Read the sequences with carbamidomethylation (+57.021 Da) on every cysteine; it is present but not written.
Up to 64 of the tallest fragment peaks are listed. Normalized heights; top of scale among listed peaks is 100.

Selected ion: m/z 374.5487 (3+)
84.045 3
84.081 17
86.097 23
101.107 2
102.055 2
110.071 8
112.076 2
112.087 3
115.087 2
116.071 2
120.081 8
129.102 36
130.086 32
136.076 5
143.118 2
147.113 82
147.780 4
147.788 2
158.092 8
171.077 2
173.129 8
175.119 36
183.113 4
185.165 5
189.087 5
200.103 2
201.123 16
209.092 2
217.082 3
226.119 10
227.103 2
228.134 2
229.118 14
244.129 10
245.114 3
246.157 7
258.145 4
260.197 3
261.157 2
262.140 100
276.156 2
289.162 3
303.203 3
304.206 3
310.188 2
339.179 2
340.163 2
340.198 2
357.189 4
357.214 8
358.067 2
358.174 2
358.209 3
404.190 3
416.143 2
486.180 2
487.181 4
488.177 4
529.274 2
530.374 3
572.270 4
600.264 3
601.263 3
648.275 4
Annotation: nothing assigned
Rank 1: unknown
Observed mass: 1120.624 Da

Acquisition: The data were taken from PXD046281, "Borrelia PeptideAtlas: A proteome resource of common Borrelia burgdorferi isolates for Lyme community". Sample organism: Borreliella burgdorferi. Proteome resource for common Borrelia burgdorferi isolates, built from total proteome, secretome and membrane proteome datasets of laboratory and infective isolates grown under different conditions. These runs cover B31 in stationary phase, surface-biotinylated membrane proteome of B31-5A4, and a high pH fractionated total proteome of B31-5A4. Recorded for this sample: run type: fraction series; strain: B31-5A4; extract: total proteome, high pH reversed-phase fractionation; fraction: fraction 9.